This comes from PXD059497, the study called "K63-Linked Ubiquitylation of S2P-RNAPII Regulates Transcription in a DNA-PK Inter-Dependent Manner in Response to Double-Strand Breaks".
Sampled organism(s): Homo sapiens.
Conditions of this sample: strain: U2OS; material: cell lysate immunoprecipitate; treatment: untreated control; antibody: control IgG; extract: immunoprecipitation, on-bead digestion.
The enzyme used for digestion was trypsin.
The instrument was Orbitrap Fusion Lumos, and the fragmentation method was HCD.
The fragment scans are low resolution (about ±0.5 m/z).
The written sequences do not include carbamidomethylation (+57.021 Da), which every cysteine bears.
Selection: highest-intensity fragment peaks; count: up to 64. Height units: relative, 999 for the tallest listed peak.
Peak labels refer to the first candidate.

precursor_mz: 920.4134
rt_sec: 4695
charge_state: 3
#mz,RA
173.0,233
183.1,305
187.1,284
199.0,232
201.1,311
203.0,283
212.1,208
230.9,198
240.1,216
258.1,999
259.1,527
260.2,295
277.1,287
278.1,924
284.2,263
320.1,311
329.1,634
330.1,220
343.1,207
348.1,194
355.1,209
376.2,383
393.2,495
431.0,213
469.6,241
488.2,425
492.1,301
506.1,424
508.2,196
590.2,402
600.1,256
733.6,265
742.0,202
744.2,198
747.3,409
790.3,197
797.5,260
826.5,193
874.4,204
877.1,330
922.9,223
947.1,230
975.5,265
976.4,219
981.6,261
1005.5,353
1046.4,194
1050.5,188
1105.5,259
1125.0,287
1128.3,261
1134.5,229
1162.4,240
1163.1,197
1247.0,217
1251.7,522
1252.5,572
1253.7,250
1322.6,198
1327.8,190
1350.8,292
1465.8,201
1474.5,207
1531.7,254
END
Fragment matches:
b_3-H2O: 240.1
b_3: 258.1
y_2: 278.1
b_4: 329.1
y_3: 393.2
y_8++ or y_4-H2O: 488.2
y_4: 506.1
y_12++: 733.6
y_6: 747.3
y_14++: 826.5
y_8: 975.5
y_10 or y_22++: 1251.7
y_11: 1350.8
y_12: 1465.8
Shortlist: {"GAEAFGDSEEDGEDVFEVEKILDMK": "99%"}
Calculated mass: 2758.2167 Da; Precursor error: +0.6 ppm; Matched intensity: 33%; Bond coverage: 10 of 24; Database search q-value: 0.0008; Source protein: M-phase phosphoprotein 8 (MPHOSPH8, Q99549); Residues: 44-68; Organism: Homo sapiens; Neutral mass: 2758.218 Da